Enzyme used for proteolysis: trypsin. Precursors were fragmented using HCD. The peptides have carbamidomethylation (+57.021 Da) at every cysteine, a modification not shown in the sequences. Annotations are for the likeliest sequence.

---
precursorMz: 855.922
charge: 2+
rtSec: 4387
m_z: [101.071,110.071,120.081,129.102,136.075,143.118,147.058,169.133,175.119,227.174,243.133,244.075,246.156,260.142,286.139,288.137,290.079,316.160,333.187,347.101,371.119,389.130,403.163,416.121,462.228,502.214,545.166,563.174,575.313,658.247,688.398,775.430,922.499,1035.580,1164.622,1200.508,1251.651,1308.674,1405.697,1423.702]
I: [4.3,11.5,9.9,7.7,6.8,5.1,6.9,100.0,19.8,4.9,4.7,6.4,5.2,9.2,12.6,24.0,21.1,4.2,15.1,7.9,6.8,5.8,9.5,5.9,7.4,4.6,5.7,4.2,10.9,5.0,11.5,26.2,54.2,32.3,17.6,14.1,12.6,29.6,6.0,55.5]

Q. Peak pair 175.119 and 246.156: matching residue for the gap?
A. Gap: 71.037 | Match: alanine (A) | Residue mass: 71.037

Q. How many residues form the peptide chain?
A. Peptide length = 15 residues.

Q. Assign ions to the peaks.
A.
  175.12 y1 +R
  246.16 y2 +A
  333.19 y3 +S
  462.23 y4 +E
  575.31 y5 +L
  688.40 y6 +L
  775.43 y7 +S
  922.50 y8 +F
  1035.58 y9 +I
  1164.62 y10 +E
  1251.65 y11 +S
  1308.67 y12 +G
  1423.70 y13 +D
  288.14 b2 +(+43.01)-LM
  403.16 b3 +D
  316.16 y3-NH3
  1405.70 y13-H2O
  658.25 b6-H2O
  129.10 a1
  260.14 a2
  227.17 internal LL
  243.13 internal EI
  389.13 internal DGSE
  120.08 imm F

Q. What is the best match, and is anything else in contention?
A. (+43.01)-LMDGSEIFSLLESAR (prob. 0.99)